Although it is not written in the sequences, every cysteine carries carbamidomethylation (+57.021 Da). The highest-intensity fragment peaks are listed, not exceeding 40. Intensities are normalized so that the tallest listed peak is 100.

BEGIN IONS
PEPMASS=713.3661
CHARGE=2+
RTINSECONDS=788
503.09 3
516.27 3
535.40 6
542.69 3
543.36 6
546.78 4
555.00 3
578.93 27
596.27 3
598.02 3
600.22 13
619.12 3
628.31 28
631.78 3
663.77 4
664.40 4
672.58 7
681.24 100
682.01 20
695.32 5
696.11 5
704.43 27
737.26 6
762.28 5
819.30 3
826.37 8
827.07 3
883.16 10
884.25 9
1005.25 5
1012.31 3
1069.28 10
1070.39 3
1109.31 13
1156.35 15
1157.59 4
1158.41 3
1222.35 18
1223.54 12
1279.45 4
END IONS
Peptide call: VAVSGQM(ox)HGPEIGK
Confidence: 99%
Mods: oxidation on M7; Elemental formula: C60H100N18O20S; Theoretical neutral mass: 1424.7082 Da; Precursor error: +6.6 ppm; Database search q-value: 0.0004; Protein: Glutamate--tRNA ligase (gltX, A0A2T5IJI4); Location: 455-468
Ion assignments: 578.93 = y(11)^2; 600.22 = y(6); 628.31 = y(12)^2; 663.77 = y(13)^2; 704.43 = prec-H2O^2; 737.26 = y(7); 826.37 = b(8); 883.16 = b(9); 1012.31 = y(9); 1069.28 = y(10); 1070.39 = y(10) isotope; 1109.31 = b(11); 1156.35 = y(11); 1222.35 = b(12); 1223.54 = b(12) isotope; 1279.45 = b(13)

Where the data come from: Species: Trichococcus patagoniensis. The sample: strain: DSM 18806T; material: cells; treatment: growth at 0 °C; extract: French press lysate, in-gel tryptic digest; fraction: gel slice b. The protease used was trypsin. Tandem mass spectra were obtained on LTQ Orbitrap by means of CID fragmentation. Fragment masses are of low resolution, good to about 0.5 m/z.